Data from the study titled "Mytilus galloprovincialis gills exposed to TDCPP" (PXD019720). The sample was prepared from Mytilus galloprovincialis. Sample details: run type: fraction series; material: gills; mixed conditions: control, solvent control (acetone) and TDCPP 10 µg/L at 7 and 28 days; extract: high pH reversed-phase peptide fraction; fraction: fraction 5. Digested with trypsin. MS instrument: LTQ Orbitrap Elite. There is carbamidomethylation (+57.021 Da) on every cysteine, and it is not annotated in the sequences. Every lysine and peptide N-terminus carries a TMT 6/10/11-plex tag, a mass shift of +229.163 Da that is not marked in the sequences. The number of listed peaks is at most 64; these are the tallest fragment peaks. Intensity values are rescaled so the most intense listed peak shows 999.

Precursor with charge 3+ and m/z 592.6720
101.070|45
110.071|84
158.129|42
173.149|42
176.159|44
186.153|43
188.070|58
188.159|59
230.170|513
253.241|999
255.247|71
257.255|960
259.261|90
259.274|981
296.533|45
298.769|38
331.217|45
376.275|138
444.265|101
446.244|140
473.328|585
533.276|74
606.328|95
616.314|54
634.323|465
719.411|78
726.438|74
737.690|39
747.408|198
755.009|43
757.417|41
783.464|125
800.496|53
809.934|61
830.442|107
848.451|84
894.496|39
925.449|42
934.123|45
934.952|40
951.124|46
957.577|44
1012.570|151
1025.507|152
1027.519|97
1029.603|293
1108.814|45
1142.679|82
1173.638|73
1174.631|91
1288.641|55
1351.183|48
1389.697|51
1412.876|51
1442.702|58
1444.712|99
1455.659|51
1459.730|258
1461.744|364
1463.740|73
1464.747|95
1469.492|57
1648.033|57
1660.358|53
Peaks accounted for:
- 101.07: immonium Q
- 230.17: intact tag
- 331.22: b(1)
- 376.28: y(1)
- 446.24: b(2)
- 473.33: y(2)
- 533.28: b(3)
- 606.33: a(4)
- 616.31: b(4)-H2O
- 634.32: b(4)
- 719.41: a(5)
- 726.44: y(4)-NH3
- 747.41: b(5)
- 783.46: y(5)-NH3
- 800.50: y(5)
- 830.44: b(6)-H2O
- 848.45: b(6)
- 1012.57: y(7)-NH3
- 1029.60: y(7)
- 1142.68: y(8)
Candidate: TDSTITQGNRPK, 99%
Modified residues: only the fixed ones; Calculated monoisotopic mass: 1774.9943 Da; Explained intensity: 36%; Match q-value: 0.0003; Protein: protein-tyrosine-phosphatase (MGAL_10B063198, A0A8B6H169); Position in protein: 556-567; Observed mass: 1774.994 Da